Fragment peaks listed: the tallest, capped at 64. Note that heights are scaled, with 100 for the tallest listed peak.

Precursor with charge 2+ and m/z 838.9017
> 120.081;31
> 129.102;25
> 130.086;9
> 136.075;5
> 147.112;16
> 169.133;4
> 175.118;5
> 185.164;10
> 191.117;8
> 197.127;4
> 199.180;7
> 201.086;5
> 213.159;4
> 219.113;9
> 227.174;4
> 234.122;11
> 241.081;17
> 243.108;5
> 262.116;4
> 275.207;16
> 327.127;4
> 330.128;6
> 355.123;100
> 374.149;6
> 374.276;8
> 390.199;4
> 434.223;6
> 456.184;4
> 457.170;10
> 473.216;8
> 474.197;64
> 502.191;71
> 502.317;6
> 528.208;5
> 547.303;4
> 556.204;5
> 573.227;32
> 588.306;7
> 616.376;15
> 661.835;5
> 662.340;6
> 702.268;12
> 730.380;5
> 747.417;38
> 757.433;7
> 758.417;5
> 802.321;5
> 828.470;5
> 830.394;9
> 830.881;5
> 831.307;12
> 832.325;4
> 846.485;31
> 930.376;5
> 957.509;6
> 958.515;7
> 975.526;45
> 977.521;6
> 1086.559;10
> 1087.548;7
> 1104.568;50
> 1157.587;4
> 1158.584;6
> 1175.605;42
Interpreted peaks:
- 147.112: y1
- 275.207: y2
- 374.276: y3
- 616.376: y5
- 747.417: y6
- 846.485: y7
- 975.526: y8
- 1104.568: y9
- 1175.605: y10
- 588.306: y10 2+
- 661.835: y11 2+
- 241.081: b2
- 355.123: b3
- 502.191: b4
- 573.227: b5
- 702.268: b6
- 831.307: b7
- 930.376: b8
- 129.102: y1-H2O
- 130.086: y1-NH3
- 957.509: y8-H2O
- 1086.559: y9-H2O
- 1087.548: y9-NH3
- 1157.587: y10-H2O
- 1158.584: y10-NH3
- 556.204: b5-NH3
- 327.127: a3
- 474.197: a4
- 191.117: internal FA-CO
- 201.086: internal AE
- 219.113: internal FA
- 234.122: internal NF-CO
- 243.108: internal NQ
- 262.116: internal NF
- 330.128: internal AEE
- 374.149: internal MNQ
- 473.216: internal VMNQ
- 120.081: immonium F
- 662.340: y11 2+ M+1
Plausible peptides:
1) [-17.0265]-QENFAEEVMNQVKK: confident
Modified residues: cyclisation to pyroglutamate on the N-terminus
Calculated mass: 1675.7876 Da
Error: +0.8 ppm
Backbone bonds with an ion: 11 of 13
Protein: Elongation factor Ts (tsf, A0ABM5LWE4)
Position in protein: 280-293
Protein's organism: Bacillus atrophaeus
Stretches of unproven order: Q1-E2, N10-Q11

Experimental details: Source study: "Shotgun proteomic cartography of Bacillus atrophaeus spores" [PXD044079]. In terms of species, the sample is from Bacillus atrophaeus ATCC 9372. The sample: strain: ATCC 9372; material: spores; extract: SDS-PAGE single band, trypsin digest. Proteolysis was carried out with trypsin. What were the spectra measured on? Q Exactive HF.